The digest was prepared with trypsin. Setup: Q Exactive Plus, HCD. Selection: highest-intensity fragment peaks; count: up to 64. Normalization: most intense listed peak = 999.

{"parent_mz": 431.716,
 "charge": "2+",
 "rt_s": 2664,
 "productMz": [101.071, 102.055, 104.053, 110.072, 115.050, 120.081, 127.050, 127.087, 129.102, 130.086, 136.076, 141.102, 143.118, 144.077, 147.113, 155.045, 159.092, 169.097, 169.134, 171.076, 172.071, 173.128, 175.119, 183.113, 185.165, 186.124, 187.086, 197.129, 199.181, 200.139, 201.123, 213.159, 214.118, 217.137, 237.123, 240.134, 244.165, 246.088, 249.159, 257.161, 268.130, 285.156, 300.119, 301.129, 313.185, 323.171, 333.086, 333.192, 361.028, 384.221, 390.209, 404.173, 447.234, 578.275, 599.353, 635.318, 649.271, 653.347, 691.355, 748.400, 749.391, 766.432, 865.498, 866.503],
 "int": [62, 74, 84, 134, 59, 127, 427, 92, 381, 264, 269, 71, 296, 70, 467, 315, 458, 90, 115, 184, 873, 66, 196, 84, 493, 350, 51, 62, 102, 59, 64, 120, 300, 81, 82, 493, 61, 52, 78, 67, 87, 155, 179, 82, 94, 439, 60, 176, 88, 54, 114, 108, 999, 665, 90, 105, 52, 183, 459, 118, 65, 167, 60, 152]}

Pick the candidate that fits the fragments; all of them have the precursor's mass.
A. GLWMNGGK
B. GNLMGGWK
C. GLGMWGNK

B, i.e. GNLMGGWK. Matching the b and y ions to the spectrum gives 1 for A, 8 for B and 1 for C.

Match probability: 0.99
Peak assignments: 447.234 = y4; 172.071 = b2; 578.275 = y5; 147.113 = y1; 691.355 = y6; 159.092 = Imm-W; 129.102 = y1-H2O; 155.045 = b2-NH3; 130.086 = y1-NH3; 333.192 = y2; 285.156 = b3; 390.209 = y3; 268.130 = b3-NH3; 104.053 = Imm-M; 301.129 = int(GGW); 144.077 = a2; 257.161 = a3; 115.050 = int(GG); 246.088 = int(MGG)